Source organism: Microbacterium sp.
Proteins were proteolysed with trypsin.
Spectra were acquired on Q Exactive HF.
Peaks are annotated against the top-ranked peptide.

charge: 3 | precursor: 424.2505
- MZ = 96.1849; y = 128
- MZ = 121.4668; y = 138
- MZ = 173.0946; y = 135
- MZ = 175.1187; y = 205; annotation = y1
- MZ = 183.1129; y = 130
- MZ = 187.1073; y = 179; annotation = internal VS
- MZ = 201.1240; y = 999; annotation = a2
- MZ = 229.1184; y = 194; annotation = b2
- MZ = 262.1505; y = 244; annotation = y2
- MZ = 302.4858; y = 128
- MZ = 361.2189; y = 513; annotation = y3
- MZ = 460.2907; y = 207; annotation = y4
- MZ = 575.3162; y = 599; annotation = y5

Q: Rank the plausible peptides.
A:
1. DLLGLALDVVSR (confident, 99%)

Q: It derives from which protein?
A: Acetyl-CoA carboxylase subunit beta (MLI01_08570, A0A4Y4B5J5, Microbacterium maritypicum), residues 493 to 504; number of other genes with the same peptide: 1.

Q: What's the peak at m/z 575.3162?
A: The signal at m/z 575.3162 is annotated y5: the last 5 residues (DVVSR), charge 1+.

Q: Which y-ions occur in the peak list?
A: y1, y2, y3, y4 and y5.

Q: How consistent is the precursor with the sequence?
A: Calculated m/z 424.2504 implies an error of +0.3 ppm.